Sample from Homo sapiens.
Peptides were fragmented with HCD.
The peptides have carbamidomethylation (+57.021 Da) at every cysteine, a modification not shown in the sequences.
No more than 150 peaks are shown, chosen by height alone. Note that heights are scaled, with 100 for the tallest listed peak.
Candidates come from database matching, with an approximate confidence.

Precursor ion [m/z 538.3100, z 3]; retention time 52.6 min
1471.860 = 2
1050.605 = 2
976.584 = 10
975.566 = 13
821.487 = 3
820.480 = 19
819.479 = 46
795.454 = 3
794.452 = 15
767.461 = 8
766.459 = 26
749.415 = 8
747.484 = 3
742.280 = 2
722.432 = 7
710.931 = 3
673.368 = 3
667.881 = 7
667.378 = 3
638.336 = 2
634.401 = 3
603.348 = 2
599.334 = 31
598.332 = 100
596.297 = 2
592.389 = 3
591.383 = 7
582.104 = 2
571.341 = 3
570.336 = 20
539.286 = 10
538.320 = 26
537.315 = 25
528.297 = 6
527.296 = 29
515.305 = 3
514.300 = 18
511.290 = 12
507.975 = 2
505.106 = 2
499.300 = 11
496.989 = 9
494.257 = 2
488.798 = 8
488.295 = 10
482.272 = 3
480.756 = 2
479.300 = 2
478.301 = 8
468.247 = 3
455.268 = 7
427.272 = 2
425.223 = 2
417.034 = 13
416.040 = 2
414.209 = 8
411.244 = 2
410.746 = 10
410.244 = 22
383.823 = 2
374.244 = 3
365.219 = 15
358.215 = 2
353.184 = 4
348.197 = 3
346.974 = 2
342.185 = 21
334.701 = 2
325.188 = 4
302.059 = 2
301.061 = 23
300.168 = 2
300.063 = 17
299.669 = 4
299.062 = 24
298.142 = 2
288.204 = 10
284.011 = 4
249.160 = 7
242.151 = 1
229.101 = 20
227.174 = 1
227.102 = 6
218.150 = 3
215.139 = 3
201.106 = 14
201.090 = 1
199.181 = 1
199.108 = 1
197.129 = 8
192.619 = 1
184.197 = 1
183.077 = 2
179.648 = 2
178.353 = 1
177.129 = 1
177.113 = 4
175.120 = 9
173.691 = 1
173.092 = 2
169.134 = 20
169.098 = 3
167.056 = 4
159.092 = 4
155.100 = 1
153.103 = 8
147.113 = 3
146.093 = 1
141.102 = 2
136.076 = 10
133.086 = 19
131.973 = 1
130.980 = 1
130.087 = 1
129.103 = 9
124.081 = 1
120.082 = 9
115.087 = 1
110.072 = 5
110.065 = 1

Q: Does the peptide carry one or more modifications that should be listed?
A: Nope.

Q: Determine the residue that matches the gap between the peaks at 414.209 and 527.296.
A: Delta = 113.087; match: leucine or isoleucine (L/I) (residue mass 113.084).

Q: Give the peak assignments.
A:
120.082 → Imm-F
129.103 → y1-H2O+
130.087 → y1-NH3+
147.113 → y1+
218.150 → y2+
242.151 → int. AGL
299.669 → b6++
300.168 → b6++ 13C
342.185 → int. PMI
348.197 → b7++
358.215 → int. MII
365.219 → y3+
374.244 → int. IIF
410.244 → y7++
410.746 → y7++ 13C
411.244 → y7++ 13C2
414.209 → b4+
425.223 → int. PVPM
455.268 → int. PMII
478.301 → y4+
479.300 → y4+ 13C
499.300 → a5+
527.296 → b5+
528.297 → b5+ 13C
570.336 → a6+
571.341 → a6+ 13C
591.383 → y5+
592.389 → y5+ 13C
598.332 → b6+
599.334 → b6+ 13C
722.432 → y6+
766.459 → a8+
767.461 → a8+ 13C
794.452 → b8+
795.454 → b8+ 13C
819.479 → y7+
820.480 → y7+ 13C
821.487 → y7+ 13C2

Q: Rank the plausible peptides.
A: REAGLAPVPMIIFAK
Estimated probability: 0.90

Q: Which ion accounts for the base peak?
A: m/z 598.332 = b6+; the first 6 residues (REAGLA), charge 1+.

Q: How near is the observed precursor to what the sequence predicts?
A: theoretical_mz=538.3130; error=-5.5 ppm.